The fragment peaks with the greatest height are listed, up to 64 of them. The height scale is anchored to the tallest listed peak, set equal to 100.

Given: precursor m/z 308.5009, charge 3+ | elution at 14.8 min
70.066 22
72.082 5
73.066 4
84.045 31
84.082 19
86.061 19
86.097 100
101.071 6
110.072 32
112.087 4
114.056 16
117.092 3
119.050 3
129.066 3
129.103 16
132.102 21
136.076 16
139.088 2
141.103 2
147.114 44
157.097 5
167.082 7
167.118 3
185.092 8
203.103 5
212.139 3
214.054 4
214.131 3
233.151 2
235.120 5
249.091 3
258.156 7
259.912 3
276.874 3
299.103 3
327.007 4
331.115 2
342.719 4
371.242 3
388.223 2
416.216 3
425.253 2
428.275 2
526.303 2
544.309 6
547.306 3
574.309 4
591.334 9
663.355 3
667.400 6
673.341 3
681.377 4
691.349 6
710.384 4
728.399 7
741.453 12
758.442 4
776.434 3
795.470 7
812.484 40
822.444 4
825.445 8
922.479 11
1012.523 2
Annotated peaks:
132.102	y1
233.151	y2
547.306	y5
822.444	y7
249.091	b2
691.349	b6
758.442	y7-CH4SO
185.092	b2-CH4SO
673.341	b6-H2O
728.399	b7-CH4SO
663.355	a6
416.216	int GKET
84.045	E-H2O immonium
84.082	K-NH3 immonium
86.097	L/I immonium
Proposed peptide: TM[Oxidation]KGKETL
Match probability: 98%
Molecular formula: C38H70N10O14S
Intensity explained: 36%
Backbone bonds with an ion: 5 of 7
Residues whose order the peaks leave open: G4-E6

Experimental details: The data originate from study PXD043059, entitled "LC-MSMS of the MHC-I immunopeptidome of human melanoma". Taxonomy: Homo sapiens. Sample details: extract: MHC class I immunoprecipitated peptides. Enzyme field: none; sample not digested. Spectrometer: orbitrap.